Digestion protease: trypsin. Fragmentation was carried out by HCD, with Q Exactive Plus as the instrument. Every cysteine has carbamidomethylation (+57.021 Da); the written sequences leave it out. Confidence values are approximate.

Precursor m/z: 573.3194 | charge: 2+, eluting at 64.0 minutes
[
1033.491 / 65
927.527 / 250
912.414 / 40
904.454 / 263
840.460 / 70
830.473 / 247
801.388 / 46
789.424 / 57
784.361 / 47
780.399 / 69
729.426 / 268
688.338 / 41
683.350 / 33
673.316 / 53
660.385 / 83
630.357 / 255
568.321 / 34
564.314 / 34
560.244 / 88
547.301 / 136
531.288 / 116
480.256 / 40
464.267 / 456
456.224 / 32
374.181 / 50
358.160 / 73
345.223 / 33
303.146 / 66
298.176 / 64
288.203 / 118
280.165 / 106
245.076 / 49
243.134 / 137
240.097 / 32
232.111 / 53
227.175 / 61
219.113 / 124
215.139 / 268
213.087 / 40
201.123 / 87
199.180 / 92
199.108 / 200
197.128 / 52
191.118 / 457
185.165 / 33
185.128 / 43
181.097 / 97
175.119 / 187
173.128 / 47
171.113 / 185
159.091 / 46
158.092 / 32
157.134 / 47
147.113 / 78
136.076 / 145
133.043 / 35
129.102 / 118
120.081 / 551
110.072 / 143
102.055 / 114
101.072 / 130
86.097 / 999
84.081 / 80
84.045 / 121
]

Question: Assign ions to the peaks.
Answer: E-H2O immonium = 84.045 | L/I immonium = 86.097 | E immonium = 102.055 | F immonium = 120.081 | y(1)-NH3 = 158.092 | int. PT-CO = 171.113 | int. TV-CO = 173.128 | y(1) = 175.119 | int. PT-H2O = 181.097 | a(2) = 191.118 | int. PT = 199.108 | int. TV = 201.123 | int. EI-CO = 215.139 | b(2) = 219.113 | int. EI = 243.134 | int. PTV-H2O = 280.165 | y(2) = 288.203 | int. PTV = 298.176 | y(8)++ = 464.267 | y(4) = 531.288 | precursor-H2O++ = 564.314 | y(5) = 630.357 | y(6) = 729.426 | y(7) = 830.473 | y(8) = 927.527

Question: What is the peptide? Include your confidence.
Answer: AFPTVVNEIR
Confidence: almost certain, 99%

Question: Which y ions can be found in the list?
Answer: y1, y2, y4, y5, y6, y7 and y8.

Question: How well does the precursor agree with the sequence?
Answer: Against the calculated m/z of 573.3193, the error is +0.2 ppm.

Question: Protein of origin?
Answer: Trophozoite antigen GTA-2 (GL50803_0015427, A0A644F2V1, Giardia intestinalis), residues 16 to 25.